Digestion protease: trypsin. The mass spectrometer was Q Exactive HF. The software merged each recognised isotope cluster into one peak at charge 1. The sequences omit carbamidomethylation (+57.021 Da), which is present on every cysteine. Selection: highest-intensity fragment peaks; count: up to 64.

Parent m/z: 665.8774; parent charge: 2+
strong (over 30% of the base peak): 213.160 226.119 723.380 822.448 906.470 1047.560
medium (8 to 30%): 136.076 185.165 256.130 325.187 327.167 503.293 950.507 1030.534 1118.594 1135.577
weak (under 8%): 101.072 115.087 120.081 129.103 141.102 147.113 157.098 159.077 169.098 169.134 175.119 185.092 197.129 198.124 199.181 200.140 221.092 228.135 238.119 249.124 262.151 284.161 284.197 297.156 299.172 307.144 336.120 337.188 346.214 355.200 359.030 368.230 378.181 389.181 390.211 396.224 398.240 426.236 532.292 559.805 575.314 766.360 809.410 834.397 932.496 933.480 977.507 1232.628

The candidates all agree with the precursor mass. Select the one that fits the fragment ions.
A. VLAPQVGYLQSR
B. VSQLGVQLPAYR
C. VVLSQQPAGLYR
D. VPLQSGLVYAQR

A, which is VLAPQVGYLQSR.

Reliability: almost certain
Annotated peaks:
1047.560: y9
723.380: y6
822.448: y7
213.160: b2
226.119: int(PQ)
185.165: a2
950.507: y8
1030.534: y9-NH3
1118.594: y10
136.076: Y immonium
325.187: int(PQV)
503.293: y4
932.496: y8-H2O
284.197: b3
175.119: y1
101.072: Q immonium
198.124: int(PQ-CO)
933.480: y8-NH3
390.211: y3
141.102: int(AP-CO)
129.103: int(VG-CO)
559.805: y10++
262.151: y2
169.098: int(AP)
157.098: int(VG)
297.156: int(APQ)
396.224: int(APQV)
228.135: int(QV)
221.092: int(GY)
200.140: int(QV-CO)